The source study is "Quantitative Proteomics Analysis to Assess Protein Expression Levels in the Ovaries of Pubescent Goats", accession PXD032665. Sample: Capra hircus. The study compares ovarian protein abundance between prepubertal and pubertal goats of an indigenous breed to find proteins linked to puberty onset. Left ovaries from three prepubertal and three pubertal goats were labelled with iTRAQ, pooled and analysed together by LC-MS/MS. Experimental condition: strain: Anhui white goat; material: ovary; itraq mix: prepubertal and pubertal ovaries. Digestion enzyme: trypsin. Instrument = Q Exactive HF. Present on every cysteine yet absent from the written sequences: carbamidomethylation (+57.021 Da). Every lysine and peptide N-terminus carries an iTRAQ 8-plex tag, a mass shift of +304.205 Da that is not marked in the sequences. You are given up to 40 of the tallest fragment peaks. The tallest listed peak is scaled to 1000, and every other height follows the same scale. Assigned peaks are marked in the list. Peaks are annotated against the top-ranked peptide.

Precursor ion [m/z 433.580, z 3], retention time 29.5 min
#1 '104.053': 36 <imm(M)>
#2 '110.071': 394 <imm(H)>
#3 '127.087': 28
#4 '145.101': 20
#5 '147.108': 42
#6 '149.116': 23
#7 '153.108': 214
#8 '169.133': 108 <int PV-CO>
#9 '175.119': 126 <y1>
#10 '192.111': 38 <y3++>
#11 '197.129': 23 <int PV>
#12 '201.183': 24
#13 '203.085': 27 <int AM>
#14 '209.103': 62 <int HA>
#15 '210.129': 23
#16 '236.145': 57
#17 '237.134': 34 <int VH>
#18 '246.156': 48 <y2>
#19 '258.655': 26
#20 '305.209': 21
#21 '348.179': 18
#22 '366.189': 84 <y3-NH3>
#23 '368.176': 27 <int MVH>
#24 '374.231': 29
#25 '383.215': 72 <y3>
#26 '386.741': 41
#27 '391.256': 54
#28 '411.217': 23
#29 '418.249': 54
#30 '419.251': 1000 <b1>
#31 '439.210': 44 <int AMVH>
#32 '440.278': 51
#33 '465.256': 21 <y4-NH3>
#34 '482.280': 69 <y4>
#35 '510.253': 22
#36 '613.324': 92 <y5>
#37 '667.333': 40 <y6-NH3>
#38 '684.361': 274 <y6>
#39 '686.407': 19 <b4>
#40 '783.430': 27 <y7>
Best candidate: NPVAMVHAR (confident)
PTMs: only the fixed ones
Bonds covered: 8 of 8
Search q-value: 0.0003
Residues whose order the peaks leave open: none